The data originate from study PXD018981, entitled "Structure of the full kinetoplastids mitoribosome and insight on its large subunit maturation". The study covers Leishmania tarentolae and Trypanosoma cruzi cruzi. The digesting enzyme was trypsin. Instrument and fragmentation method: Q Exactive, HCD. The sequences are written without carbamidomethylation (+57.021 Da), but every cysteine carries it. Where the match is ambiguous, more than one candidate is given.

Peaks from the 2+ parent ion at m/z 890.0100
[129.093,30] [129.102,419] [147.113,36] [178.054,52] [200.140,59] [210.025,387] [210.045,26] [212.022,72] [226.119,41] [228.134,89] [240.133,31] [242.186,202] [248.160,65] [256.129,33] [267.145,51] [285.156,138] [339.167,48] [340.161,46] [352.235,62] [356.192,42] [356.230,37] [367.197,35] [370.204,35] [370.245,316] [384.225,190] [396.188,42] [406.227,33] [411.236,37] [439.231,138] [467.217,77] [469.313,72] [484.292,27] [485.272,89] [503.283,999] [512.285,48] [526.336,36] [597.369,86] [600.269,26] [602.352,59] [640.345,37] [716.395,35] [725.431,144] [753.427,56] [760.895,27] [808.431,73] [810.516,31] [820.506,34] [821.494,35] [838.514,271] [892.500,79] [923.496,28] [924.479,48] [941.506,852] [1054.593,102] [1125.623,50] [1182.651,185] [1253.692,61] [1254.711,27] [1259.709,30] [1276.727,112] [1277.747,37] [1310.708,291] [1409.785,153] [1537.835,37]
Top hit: IKQVGAGAIPQNVPGTTK (0.99)
Calculated monoisotopic mass: 1778.0050 Da | Explained intensity: 77% | Protein match: Uncharacterized protein (LtaPh_3549900, A0A640KU21) | Position in protein: 51-68 | Observed mass: 1778.005 Da | Residues whose order the peaks leave open: I1-K2, P10-Q11, G15-T16
Assigned peaks:
[129.093,30](?) [129.102,419](y(1)-H2O) [147.113,36](y(1)) [178.054,52](?) [200.140,59](internal-QV-CO) [210.025,387](?) [210.045,26](?) [212.022,72](?) [226.119,41](internal-PQ) [228.134,89](internal-QV) [240.133,31](?) [242.186,202](b(2)) [248.160,65](y(2)) [256.129,33](internal-PGT) [267.145,51](?) [285.156,138](internal-QVG) [339.167,48](?) [340.161,46](internal-PQN) [352.235,62](b(3)-H2O) [356.192,42](internal-QVGA) [356.230,37](internal-KQV) [367.197,35](?) [370.204,35](?) [370.245,316](b(3)) [384.225,190](?) [396.188,42](?) [406.227,33](y(4)) [411.236,37](?) [439.231,138](internal-PQNV) [467.217,77](?) [469.313,72](b(4)) [484.292,27](?) [485.272,89](y(5)-H2O) [503.283,999](y(5)) [512.285,48](?) [526.336,36](b(5)) [597.369,86](b(6)) [600.269,26](?) [602.352,59](y(6)) [640.345,37](?) [716.395,35](y(7)) [725.431,144](b(8)) [753.427,56](?) [760.895,27](?) [808.431,73](?) [810.516,31](a(9)) [820.506,34](b(9)-H2O) [821.494,35](b(9)-NH3) [838.514,271](b(9)) [892.500,79](?) [923.496,28](y(9)-H2O) [924.479,48](y(9)-NH3) [941.506,852](y(9)) [1054.593,102](y(10)) [1125.623,50](y(11)) [1182.651,185](y(12)) [1253.692,61](y(13)) [1254.711,27](?) [1259.709,30](b(13)-NH3) [1276.727,112](?) [1277.747,37](?) [1310.708,291](y(14)) [1409.785,153](y(15)) [1537.835,37](y(16))